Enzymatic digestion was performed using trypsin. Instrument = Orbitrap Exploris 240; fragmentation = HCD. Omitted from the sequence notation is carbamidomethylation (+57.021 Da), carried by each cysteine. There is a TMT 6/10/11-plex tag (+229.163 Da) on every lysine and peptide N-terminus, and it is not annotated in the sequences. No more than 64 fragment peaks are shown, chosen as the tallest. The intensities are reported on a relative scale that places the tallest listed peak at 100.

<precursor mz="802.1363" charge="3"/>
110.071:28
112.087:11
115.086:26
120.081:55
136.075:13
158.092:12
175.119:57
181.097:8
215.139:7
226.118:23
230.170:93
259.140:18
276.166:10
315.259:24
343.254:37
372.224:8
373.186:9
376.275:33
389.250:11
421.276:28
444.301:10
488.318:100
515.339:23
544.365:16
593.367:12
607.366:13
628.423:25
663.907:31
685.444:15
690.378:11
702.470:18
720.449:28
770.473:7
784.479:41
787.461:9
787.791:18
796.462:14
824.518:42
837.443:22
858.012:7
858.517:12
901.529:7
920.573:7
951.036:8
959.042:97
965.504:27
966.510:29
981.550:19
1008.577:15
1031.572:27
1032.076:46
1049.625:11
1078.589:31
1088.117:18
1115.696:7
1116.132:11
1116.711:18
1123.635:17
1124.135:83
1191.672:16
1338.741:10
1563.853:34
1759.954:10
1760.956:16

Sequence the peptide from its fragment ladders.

Precursor neutral mass is 2403.387 Da (m/z 802.1363, charge state 3+).

y-ion series, C-terminus onward, starting at 19.018 (water plus a proton):
y1 175.119: +156.101 = R
y2 276.166: +101.047 = T
y3 389.250: +113.084 = L/I
y4 488.318: +99.068 = V
y6 690.378: +202.060 = a mass that would fit A + M, or D + S
y7 837.443: +147.065 = F
y8 965.504: +128.061 = Q
y9 1078.589: +113.085 = L/I
y10 1191.672: +113.083 = L/I
y11 1338.741: +147.069 = F
y13 1563.853: +225.112 = a mass that would fit P + Q
Remaining mass between the last y ion and MH+: 840.54 = a gap of unknown composition

b ions in order from the N-terminus, measured from a proton (1.007):
b1 343.254: +342.247 = L/I with the terminal +229.16
b2 444.301: +101.047 = T
b3 515.339: +71.038 = A
b4 628.423: +113.084 = L/I
b5 685.444: +57.021 = G

Between the cleavages of b 685.444 and y 1563.853, by the precursor mass: 156.10 = R

These steps get as far as LTALGR[gap 225.112]FLLQF[gap 202.060]VLTR, leaving the gaps open. L stands for leucine or isoleucine, which have the same mass.

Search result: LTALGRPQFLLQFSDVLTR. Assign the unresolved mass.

225.112: PQ, 225.111 by calculation
202.060: SD, 202.059 by calculation
Its calculated mass is 2403.384 Da, and the precursor gives 2403.387.

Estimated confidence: very strong, 99%
Peaks accounted for:
Imm-R-NH3	112.087
Imm-F	120.081
y1-NH3	158.092
y1	175.119
internal LT	215.139
internal PQ	226.118
tag ion	230.170
y2-NH3	259.140
y2	276.166
a1	315.259
b1	343.254
y3-NH3	372.224
internal PQF	373.186
y3	389.250
b6^2	421.276
b2	444.301
y4	488.318
b3	515.339
b9^2	607.366
b4	628.423
b10^2	663.907
b5	685.444
y6	690.378
b11^2	720.449
b12^2	784.479
p-NH3^3	796.462
b6-NH3	824.518
y7	837.443
b13^2	858.012
b13^2+i	858.517
b14^2	901.529
b15^2	959.042
y8	965.504
y8+i	966.510
b16^2	1008.577
y18^2	1031.572
y18^2+i	1032.076
b8-NH3	1049.625
y9	1078.589
y10	1191.672
y11	1338.741
y13	1563.853
y15-NH3	1759.954
y15-NH3+i	1760.956